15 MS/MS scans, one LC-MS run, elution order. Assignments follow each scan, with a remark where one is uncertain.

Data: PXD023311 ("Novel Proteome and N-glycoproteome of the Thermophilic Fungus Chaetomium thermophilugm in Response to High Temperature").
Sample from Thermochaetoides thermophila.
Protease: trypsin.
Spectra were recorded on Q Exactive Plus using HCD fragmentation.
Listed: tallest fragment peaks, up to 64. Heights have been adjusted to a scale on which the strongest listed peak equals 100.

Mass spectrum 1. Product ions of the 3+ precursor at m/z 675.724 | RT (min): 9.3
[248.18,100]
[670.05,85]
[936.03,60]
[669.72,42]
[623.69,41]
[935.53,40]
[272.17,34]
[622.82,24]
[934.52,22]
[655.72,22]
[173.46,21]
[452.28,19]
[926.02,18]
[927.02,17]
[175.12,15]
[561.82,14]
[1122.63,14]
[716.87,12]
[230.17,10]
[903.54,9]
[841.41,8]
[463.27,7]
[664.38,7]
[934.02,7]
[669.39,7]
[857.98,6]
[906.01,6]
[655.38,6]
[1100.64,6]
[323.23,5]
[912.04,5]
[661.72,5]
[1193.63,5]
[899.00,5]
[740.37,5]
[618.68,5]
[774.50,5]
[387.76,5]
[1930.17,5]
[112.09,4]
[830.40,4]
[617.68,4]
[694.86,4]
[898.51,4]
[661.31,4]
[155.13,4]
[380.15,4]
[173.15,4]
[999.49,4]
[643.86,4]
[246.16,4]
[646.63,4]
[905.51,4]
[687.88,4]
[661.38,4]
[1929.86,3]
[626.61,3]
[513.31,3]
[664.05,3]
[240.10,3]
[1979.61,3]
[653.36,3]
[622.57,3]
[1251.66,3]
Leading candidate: unknown
Observed mass: 2024.150 Da

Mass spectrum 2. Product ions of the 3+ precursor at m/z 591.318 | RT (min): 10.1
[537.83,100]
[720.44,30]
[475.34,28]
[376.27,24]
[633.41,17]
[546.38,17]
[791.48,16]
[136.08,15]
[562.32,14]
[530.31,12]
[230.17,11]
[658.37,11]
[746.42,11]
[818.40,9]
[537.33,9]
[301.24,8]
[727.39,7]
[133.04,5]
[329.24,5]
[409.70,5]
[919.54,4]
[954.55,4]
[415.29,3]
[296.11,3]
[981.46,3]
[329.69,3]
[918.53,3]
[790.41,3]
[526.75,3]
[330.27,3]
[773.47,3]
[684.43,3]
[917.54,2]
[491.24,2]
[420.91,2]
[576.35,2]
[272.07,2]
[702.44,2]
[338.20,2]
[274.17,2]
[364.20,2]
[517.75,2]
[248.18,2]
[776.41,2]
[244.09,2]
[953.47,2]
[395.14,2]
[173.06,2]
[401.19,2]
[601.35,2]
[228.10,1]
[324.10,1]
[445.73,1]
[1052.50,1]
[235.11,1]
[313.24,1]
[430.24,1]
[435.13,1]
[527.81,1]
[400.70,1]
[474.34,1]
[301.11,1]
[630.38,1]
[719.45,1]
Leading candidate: K(tmt)GDQC(cam)YASSAVK(tmt)
P(correct): 0.90
Runners-up: (tmt)-KGDQC(cam)YASSAVK(tmt) 0.05
The fragments leave the site open.
Elemental formula: C70[13C]8H128N18[15N]2O24S | Observed mass: 1770.932 Da
Peak identities (top candidate):
376.27,y1
475.34,y2
546.38,y3
633.41,y4
720.44,y5
791.48,y6
954.55,y7
415.29,b2
530.31,b3
658.37,b4
329.69,b4 2+
818.40,b5
409.70,b5 2+
981.46,b6
491.24,b6 2+
1052.50,b7
526.75,b7 2+
702.44,y5-H2O
773.47,y6-H2O
400.70,b5-H2O 2+
401.19,b5-NH3 2+
517.75,b7-H2O 2+
330.27,a1
630.38,a4
790.41,a5
953.47,a6
173.06,GD internal
235.11,YA internal
244.09,DQ internal
296.11,C(cam)Y-CO internal
301.11,GDQ internal
324.10,C(cam)Y internal
395.14,C(cam)YA internal
133.04,immonium C(cam)
136.08,immonium Y
230.17,intact tag

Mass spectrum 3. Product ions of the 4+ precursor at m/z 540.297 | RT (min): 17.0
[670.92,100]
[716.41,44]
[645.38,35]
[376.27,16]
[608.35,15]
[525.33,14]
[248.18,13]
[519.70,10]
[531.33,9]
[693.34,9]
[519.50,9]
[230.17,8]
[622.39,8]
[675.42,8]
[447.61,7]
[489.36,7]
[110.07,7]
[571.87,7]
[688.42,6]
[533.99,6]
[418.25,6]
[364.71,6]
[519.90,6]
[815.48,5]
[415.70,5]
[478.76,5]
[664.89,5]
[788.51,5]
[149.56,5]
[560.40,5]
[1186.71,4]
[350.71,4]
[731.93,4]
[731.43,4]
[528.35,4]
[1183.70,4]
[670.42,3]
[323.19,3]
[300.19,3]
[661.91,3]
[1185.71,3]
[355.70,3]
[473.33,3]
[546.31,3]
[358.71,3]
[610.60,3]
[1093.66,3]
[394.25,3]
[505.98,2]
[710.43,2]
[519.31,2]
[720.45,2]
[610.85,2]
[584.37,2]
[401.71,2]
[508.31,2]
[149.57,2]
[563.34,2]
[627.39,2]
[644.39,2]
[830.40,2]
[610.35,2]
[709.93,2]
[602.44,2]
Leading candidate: (tmt)-NYADHIAELN(deam)SARPK(tmt)
P(correct): 0.75
Runners-up: anything else 0.25
Observed mass: 2157.159 Da
Peak identities:
376.27,y1
473.33,y2
394.25,y5 2+
508.31,y7 2+
608.35,y9 2+
664.89,y10 2+
693.34,b4
830.40,b5
415.70,b5 2+
110.07,immonium H
230.17,intact tag

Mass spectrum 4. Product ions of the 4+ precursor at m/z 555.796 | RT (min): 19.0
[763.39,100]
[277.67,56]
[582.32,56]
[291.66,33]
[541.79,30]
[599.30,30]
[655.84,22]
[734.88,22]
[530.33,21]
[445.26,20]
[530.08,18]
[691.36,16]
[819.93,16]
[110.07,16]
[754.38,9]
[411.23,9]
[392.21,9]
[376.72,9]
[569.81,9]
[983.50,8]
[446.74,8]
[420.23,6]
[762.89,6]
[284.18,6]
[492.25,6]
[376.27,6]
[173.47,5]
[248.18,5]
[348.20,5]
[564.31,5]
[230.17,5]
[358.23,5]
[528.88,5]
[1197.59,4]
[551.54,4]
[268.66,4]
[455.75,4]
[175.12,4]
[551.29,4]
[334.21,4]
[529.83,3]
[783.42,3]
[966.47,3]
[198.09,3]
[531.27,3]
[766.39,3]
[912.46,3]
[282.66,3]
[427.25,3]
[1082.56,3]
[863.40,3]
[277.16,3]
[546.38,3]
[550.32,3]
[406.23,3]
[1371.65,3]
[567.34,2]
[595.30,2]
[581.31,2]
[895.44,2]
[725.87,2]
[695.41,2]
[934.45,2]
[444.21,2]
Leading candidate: (tmt)-QSHIGSAIDVAESEYRAR selected as M+2
P(correct): 0.90
Runners-up: none found
Elemental formula: C91[13C]4H153N28[15N]O32 | Observed mass: 2219.155 Da (M+2 peak)
Peak identities:
175.12,y1
358.23,b1
445.26,b2
582.32,b3
291.66,b3 2+
695.41,b4
348.20,b4 2+
376.72,b5 2+
420.23,b6 2+
455.75,b7 2+
569.81,b9 2+
762.89,b13 2+
763.39,y6-H2O
427.25,b2-H2O
564.31,b3-H2O
282.66,b3-H2O 2+
411.23,b6-H2O 2+
446.74,b7-H2O 2+
754.38,b13-NH3 2+
110.07,immonium H
230.17,intact tag

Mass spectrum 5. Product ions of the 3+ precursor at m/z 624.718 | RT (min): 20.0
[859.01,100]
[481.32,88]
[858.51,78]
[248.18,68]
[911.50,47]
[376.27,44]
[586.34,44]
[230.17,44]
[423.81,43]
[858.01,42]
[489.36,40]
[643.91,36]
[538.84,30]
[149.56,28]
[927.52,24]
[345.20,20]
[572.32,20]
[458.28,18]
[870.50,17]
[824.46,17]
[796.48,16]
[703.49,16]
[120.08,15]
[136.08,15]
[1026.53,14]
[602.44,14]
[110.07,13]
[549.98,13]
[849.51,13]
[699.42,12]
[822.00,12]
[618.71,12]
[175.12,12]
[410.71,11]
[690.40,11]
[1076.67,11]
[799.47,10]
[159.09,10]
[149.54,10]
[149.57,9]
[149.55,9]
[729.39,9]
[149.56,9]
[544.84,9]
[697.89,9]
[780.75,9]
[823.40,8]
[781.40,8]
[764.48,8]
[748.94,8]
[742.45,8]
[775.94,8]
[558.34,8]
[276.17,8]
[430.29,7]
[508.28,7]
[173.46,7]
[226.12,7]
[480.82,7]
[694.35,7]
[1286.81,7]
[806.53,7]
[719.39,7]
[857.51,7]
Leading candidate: (tmt)-DIQPLN(deam)DK(tmt)LK(tmt)
P(correct): 0.99
Runners-up: none found
Elemental formula: C76[13C]12H149N16[15N]3O24 | Observed mass: 1871.132 Da
Peak identities:
376.27,y1
489.36,y2
423.81,y3 2+
481.32,y4 2+
1076.67,y5
538.84,y5 2+
1286.81,y7
643.91,y7 2+
764.48,y9 2+
345.20,b1
458.28,b2
586.34,b3
796.48,b5
911.50,b6
1026.53,b7
748.94,b9 2+
699.42,y8-NH3 2+
430.29,a2
558.34,a3
618.71,parent-H2O 3+
226.12,QP internal
230.17,intact tag

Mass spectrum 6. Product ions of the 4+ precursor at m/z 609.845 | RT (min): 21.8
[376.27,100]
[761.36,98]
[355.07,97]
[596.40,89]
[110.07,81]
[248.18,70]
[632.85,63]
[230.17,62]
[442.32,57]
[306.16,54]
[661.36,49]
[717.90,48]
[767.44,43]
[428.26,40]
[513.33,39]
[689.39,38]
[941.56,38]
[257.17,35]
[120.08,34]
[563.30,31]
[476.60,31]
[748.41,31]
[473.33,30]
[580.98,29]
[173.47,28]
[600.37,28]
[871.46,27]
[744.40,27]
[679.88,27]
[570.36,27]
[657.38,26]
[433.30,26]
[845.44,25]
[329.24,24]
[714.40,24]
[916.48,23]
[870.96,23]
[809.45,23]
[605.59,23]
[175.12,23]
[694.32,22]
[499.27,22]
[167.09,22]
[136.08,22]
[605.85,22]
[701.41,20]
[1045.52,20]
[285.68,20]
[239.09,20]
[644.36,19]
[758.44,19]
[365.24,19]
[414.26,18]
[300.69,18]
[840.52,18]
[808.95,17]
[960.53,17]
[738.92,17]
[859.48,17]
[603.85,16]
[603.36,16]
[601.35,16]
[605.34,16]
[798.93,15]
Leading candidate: (tmt)-VLPGPFTHADIVTTTSH(cam)K(tmt)
P(correct): 0.45
Runners-up: anything else 0.55
Observed mass: 2435.351 Da
Peak identities:
376.27,y1
570.36,y2
285.68,y2 2+
657.38,y3
758.44,y4
859.48,y5
960.53,y6
644.36,y9 2+
679.88,y10 2+
748.41,y11 2+
499.27,y11 3+
798.93,y12 2+
329.24,b1
442.32,b2
596.40,b4
840.52,b6
941.56,b7
632.85,b10 2+
689.39,b11 2+
738.92,b12 2+
605.34,parent-H2O 4+
605.59,parent-NH3 4+
110.07,immonium H
120.08,immonium F
230.17,intact tag
605.85,parent-NH3 4+ 13C

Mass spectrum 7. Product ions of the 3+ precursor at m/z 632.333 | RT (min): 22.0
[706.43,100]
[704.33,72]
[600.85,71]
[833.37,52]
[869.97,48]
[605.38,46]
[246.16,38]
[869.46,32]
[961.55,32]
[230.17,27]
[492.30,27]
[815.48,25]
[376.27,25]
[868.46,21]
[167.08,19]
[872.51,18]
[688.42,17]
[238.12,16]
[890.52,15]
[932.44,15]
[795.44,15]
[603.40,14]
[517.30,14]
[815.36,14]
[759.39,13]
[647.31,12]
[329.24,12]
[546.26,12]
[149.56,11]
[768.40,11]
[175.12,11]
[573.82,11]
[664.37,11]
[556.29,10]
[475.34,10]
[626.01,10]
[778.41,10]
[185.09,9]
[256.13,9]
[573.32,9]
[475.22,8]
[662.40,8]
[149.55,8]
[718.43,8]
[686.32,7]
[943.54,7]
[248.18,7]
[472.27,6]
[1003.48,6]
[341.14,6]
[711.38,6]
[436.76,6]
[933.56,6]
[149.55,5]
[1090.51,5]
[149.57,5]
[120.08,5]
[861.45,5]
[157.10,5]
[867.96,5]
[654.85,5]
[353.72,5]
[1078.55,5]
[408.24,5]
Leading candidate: (tmt)-VYLTPSAVEGTANDAR selected as M+2
P(correct): 0.90
Runners-up: none found
Elemental formula: C79[13C]4H134N21[15N]O28 | Observed mass: 1893.977 Da (M+2 peak)
Peak identities:
175.12,y1
246.16,y2
475.22,y4
238.12,y4 2+
546.26,y5
647.31,y6
704.33,y7
833.37,y8
932.44,y9
1003.48,y10
1090.51,y11
329.24,b1
492.30,b2
605.38,b3
706.43,b4
890.52,b6
961.55,b7
686.32,y7-H2O
815.36,y8-H2O
688.42,b4-H2O
872.51,b6-H2O
943.54,b7-H2O
933.56,a7
157.10,PS-CO internal
167.08,PS-H2O internal
185.09,PS internal
256.13,PSA internal
230.17,intact tag

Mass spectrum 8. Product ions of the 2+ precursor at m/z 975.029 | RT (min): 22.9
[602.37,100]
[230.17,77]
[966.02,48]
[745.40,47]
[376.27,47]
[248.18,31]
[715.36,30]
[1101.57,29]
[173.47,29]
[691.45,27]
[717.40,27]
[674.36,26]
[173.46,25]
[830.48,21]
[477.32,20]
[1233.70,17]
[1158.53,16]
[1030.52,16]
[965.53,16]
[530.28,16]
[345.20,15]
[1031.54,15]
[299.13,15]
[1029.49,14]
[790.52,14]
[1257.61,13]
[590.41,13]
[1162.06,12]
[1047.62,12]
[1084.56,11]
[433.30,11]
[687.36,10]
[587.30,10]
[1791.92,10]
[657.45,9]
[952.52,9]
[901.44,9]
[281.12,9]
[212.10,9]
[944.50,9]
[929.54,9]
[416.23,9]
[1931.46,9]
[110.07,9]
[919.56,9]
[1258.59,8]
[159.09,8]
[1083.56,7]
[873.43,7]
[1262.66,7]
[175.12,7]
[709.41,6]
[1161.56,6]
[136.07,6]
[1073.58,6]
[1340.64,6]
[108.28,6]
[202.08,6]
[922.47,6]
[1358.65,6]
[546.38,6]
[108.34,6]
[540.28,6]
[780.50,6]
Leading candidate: (tmt)-DANGQWQEVTLTK(tmt) selected as M+1
P(correct): 0.99
Runners-up: none found
Elemental formula: C80[13C]8H140N20[15N]2O27 | Observed mass: 1948.043 Da (M+1 peak)
Peak identities:
376.27,y1
477.32,y2
590.41,y3
691.45,y4
790.52,y5
919.56,y6
1047.62,y7
1233.70,y8
345.20,b1
416.23,b2
530.28,b3
587.30,b4
715.36,b5
901.44,b6
1029.49,b7
1158.53,b8
1257.61,b9
1358.65,b10
1340.64,b10-H2O
687.36,a5
873.43,a6
965.53,parent-H2O 2+
966.02,parent-NH3 2+
159.09,immonium W
230.17,intact tag

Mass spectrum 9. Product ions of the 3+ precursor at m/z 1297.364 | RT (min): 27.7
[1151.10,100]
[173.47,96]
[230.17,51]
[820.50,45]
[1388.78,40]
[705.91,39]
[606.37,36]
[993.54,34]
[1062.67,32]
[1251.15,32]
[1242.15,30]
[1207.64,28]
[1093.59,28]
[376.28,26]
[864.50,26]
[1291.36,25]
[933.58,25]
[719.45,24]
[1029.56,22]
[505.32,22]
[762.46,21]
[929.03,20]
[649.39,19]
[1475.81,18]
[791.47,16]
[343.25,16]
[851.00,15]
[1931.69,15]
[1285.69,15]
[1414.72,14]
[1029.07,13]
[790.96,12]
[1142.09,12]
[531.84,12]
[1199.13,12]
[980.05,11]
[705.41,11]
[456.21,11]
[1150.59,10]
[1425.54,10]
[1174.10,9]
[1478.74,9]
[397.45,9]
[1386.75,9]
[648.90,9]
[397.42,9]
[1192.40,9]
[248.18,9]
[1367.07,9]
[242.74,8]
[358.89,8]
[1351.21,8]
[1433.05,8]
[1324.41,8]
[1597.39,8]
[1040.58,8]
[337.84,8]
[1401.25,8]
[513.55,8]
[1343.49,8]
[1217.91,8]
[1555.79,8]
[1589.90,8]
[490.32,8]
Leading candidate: (tmt)-LFTNK(tmt)PHNLGFEEAEDLSPTQEITLTEK(tmt) selected as M+1
P(correct): 0.99
Runners-up: none found
Elemental formula: C166[13C]12H281N38[15N]3O55 | Observed mass: 3889.070 Da (M+1 peak)
Peak identities:
376.28,y1
505.32,y2
606.37,y3
719.45,y4
820.50,y5
933.58,y6
1388.78,y10
1475.81,y11
343.25,b1
490.32,b2
705.41,b4
1062.67,b5
531.84,b5 2+
648.90,b7 2+
705.91,b8 2+
762.46,b9 2+
790.96,b10 2+
864.50,b11 2+
929.03,b12 2+
993.54,b13 2+
1029.07,b14 2+
1093.59,b15 2+
1151.10,b16 2+
1207.64,b17 2+
1251.15,b18 2+
1478.74,b22 2+
1142.09,b16-H2O 2+
1199.13,b17-NH3 2+
1242.15,b18-H2O 2+
1291.36,parent-NH3 3+
456.21,PTQE internal
230.17,intact tag
791.47,b10 2+ 13C
1029.56,b14 2+ 13C

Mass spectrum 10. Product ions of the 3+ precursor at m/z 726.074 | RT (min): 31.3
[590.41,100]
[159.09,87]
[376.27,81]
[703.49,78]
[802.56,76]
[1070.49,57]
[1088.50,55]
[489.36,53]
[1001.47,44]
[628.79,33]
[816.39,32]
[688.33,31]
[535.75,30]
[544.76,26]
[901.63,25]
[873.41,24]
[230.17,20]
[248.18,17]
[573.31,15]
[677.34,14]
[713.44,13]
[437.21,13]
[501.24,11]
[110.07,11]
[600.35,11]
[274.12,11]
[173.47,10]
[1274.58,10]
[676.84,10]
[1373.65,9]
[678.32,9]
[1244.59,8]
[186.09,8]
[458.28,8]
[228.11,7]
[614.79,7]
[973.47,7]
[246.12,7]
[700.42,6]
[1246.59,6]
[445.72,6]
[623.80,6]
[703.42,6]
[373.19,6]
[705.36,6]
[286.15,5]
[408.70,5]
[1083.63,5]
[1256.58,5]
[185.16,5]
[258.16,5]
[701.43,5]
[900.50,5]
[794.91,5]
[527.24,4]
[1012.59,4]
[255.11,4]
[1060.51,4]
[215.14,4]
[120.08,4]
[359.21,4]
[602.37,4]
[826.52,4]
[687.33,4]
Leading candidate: (tmt)-EVDDQGQSWVVITLK(tmt) selected as M+1
P(correct): 0.99
Runners-up: none found
Elemental formula: C92[13C]8H161N21[15N]2O30 | Observed mass: 2175.200 Da (M+1 peak)
Peak identities:
376.27,y1
489.36,y2
590.41,y3
703.49,y4
802.56,y5
901.63,y6
359.21,b1
458.28,b2
573.31,b3
688.33,b4
816.39,b5
873.41,b6
1001.47,b7
1088.50,b8
1274.58,b9
1373.65,b10
1070.49,b8-H2O
1256.58,b9-H2O
973.47,a7
1060.51,a8
1246.59,a9
186.09,QG internal
215.14,IT internal
246.12,SW-CO internal
258.16,WV-CO internal
274.12,SW internal
286.15,WV internal
373.19,SWV internal
159.09,immonium W
230.17,intact tag

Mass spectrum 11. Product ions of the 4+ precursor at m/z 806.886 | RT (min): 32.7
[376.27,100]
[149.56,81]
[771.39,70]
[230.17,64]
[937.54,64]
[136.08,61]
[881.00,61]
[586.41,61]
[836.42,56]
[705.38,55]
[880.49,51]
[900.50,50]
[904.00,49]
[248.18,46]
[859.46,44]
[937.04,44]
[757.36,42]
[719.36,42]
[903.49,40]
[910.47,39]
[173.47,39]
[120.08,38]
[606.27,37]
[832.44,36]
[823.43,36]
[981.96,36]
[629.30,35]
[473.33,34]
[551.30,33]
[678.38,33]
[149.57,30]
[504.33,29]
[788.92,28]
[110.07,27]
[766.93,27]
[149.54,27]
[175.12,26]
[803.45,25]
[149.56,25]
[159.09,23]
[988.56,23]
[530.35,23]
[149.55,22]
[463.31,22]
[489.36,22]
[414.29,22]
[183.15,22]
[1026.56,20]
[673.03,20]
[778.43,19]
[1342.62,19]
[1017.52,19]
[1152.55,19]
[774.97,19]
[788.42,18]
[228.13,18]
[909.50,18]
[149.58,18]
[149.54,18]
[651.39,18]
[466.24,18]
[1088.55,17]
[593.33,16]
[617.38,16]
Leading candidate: (tmt)-TC(cam)DLLLDSIESHYADLNNYQYYQR selected as M+1
P(correct): 0.90
Runners-up: none found
Elemental formula: C139[13C]4H212N35[15N]O47S | Observed mass: 3223.515 Da (M+1 peak)
Peak identities:
175.12,y1
466.24,y3
629.30,y4
757.36,y5
606.27,b3
719.36,b4
832.44,b5
981.96,b15 2+
1152.55,b18 2+
110.07,immonium H
136.08,immonium Y
230.17,intact tag

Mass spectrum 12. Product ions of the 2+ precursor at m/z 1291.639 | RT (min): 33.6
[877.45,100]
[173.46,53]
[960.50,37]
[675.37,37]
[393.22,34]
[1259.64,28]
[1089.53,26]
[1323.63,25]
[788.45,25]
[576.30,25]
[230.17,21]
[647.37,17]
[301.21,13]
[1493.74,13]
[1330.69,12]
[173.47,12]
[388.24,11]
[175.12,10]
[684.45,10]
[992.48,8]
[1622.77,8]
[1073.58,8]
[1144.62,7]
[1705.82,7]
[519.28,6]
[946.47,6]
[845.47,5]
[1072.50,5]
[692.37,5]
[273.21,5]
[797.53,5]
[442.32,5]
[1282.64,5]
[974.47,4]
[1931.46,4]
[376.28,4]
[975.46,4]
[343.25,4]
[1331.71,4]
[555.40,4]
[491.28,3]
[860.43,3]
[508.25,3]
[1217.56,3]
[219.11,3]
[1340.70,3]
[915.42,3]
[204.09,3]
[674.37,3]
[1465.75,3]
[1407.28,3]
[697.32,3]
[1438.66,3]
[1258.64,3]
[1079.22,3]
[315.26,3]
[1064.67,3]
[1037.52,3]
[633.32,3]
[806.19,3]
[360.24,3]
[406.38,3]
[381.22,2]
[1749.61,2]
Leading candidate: (tmt)-ASMGVIGDLADAYPN(deam)GQLADAFR
P(correct): 0.99
Runners-up: none found
Elemental formula: C110[13C]4H177N28[15N]O37S | Observed mass: 2581.263 Da
Peak identities:
175.12,y1
393.22,y3
508.25,y4
692.37,y6
877.45,y8
992.48,y9
1089.53,y10
1323.63,y12
1438.66,y13
1622.77,y15
301.21,b1
388.24,b2
519.28,b3
576.30,b4
675.37,b5
788.45,b6
845.47,b7
960.50,b8
1073.58,b9
1144.62,b10
1259.64,b11
1330.69,b12
1493.74,b13
1705.82,b15
974.47,y9-H2O
1072.50,y10-NH3
273.21,a1
360.24,a2
491.28,a3
647.37,a5
1465.75,a13
1282.64,parent-H2O 2+
219.11,AF internal
230.17,intact tag

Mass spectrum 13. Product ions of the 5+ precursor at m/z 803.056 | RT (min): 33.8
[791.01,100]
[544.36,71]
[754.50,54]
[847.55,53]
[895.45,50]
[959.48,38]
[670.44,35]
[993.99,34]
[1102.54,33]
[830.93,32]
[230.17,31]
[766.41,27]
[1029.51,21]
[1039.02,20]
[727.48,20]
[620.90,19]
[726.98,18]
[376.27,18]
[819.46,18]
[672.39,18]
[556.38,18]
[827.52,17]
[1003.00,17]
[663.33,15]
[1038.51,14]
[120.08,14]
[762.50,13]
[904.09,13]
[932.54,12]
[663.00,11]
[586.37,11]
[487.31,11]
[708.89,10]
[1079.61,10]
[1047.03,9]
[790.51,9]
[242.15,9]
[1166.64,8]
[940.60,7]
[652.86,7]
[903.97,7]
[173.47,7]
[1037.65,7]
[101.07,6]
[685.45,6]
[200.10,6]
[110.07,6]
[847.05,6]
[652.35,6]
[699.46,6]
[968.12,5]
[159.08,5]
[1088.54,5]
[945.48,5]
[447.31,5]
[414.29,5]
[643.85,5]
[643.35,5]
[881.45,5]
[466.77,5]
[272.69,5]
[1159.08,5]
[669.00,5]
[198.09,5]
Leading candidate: (tmt)-AISGNFLFSHLDEEQSAQILGALVEK(tmt)PIPAK(tmt) selected as M+1
P(correct): 0.99
Runners-up: none found
Elemental formula: C175[13C]12H300N41[15N]3O52 | Observed mass: 4010.244 Da (M+1 peak)
Peak identities:
376.27,y1
447.31,y2
544.36,y3
272.69,y3 2+
754.50,y5
556.38,y6 2+
620.90,y7 2+
670.44,y8 2+
726.98,y9 2+
762.50,y10 2+
791.01,y11 2+
847.55,y12 2+
904.09,y13 2+
968.12,y14 2+
414.29,b2
672.39,b5
819.46,b6
932.54,b7
1079.61,b8
1166.64,b9
652.35,b10 2+
708.89,b11 2+
766.41,b12 2+
830.93,b13 2+
895.45,b14 2+
959.48,b15 2+
1003.00,b16 2+
1038.51,b17 2+
1102.54,b18 2+
1159.08,b19 2+
643.35,b10-H2O 2+
993.99,b16-H2O 2+
1029.51,b17-H2O 2+
159.08,SA internal
200.10,AQ internal
242.15,QI internal
487.31,EK(tmt) internal
586.37,VEK(tmt) internal
699.46,LVEK(tmt) internal
101.07,immonium Q
110.07,immonium H
120.08,immonium F
230.17,intact tag
643.85,b10-H2O 2+ 13C
652.86,b10 2+ 13C
727.48,y9 2+ 13C
1039.02,b17 2+ 13C

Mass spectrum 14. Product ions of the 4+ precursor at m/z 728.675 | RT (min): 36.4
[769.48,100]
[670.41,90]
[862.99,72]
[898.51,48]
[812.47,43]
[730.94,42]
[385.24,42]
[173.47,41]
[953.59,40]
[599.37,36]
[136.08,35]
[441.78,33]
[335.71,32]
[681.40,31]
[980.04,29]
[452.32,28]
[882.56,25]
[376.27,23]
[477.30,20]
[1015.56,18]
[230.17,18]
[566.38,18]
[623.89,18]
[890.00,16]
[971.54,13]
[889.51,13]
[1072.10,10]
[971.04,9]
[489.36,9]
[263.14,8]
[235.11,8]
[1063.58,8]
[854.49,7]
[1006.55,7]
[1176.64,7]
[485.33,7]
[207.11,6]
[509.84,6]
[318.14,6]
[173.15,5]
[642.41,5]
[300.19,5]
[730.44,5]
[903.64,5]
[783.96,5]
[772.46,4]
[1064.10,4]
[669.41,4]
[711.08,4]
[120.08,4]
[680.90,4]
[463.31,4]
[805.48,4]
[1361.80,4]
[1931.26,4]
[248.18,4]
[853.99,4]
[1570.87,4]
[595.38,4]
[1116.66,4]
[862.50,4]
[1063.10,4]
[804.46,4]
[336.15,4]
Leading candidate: (tmt)-ALANAVLAYATYVDDLD(cam)K(tmt)LK(tmt)
P(correct): 0.35
Runners-up: anything else 0.65
Observed mass: 2910.671 Da
Peak identities:
376.27,y1
489.36,y2
509.84,y4 2+
566.38,y5 2+
623.89,y6 2+
1361.80,y7
681.40,y7 2+
730.94,y8 2+
812.47,y9 2+
862.99,y10 2+
898.51,y11 2+
980.04,y12 2+
1015.56,y13 2+
1072.10,y14 2+
485.33,b3
599.37,b4
670.41,b5
769.48,b6
882.56,b7
953.59,b8
1116.66,b9
853.99,y10-H2O 2+
854.49,y10-NH3 2+
889.51,y11-H2O 2+
890.00,y11-NH3 2+
971.04,y12-H2O 2+
971.54,y12-NH3 2+
1006.55,y13-H2O 2+
1063.10,y14-H2O 2+
642.41,a5
207.11,AY-CO internal
235.11,AY internal
263.14,YV internal
318.14,YAT-H2O internal
336.15,YAT internal
136.08,immonium Y
230.17,intact tag

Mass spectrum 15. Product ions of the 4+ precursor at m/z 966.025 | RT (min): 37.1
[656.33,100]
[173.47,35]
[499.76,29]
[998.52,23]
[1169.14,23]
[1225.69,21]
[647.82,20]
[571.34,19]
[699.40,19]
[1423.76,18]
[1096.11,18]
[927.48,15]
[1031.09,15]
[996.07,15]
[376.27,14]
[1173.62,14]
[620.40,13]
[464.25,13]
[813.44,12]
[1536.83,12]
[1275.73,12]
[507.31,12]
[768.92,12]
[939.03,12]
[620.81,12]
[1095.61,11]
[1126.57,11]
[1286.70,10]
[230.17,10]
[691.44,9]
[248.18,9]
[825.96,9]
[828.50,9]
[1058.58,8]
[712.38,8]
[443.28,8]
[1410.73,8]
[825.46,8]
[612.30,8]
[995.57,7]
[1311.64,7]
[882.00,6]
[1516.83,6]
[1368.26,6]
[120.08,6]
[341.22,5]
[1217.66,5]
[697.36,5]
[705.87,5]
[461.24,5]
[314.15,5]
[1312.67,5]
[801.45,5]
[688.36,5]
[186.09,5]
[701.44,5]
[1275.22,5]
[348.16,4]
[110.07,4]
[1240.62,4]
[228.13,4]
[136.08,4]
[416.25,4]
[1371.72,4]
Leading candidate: (tmt)-NVQQNNAQNAVLFEAINLIIHLDTEHALMK(tmt) selected as M+1
P(correct): 0.99
Runners-up: none found
Elemental formula: C165[13C]8H281N45[15N]2O50S | Observed mass: 3860.071 Da (M+1 peak)
Peak identities:
376.27,y1
507.31,y2
620.40,y3
691.44,y4
828.50,y5
1058.58,y7
1173.62,y8
1286.70,y9
1423.76,y10
712.38,y10 2+
1536.83,y11
768.92,y11 2+
825.46,y12 2+
882.00,y13 2+
939.03,y14 2+
995.57,y15 2+
1031.09,y16 2+
1095.61,y17 2+
1169.14,y18 2+
1225.69,y19 2+
1275.22,y20 2+
443.28,b2
571.34,b3
699.40,b4
813.44,b5
927.48,b6
998.52,b7
1126.57,b8
1240.62,b9
1311.64,b10
1410.73,b11
186.09,NA internal
228.13,VQ internal
314.15,NAQ internal
341.22,INL internal
348.16,FEA internal
461.24,LFEA internal
110.07,immonium H
120.08,immonium F
230.17,intact tag
825.96,y12 2+ 13C
996.07,y15 2+ 13C
1096.11,y17 2+ 13C
1275.73,y20 2+ 13C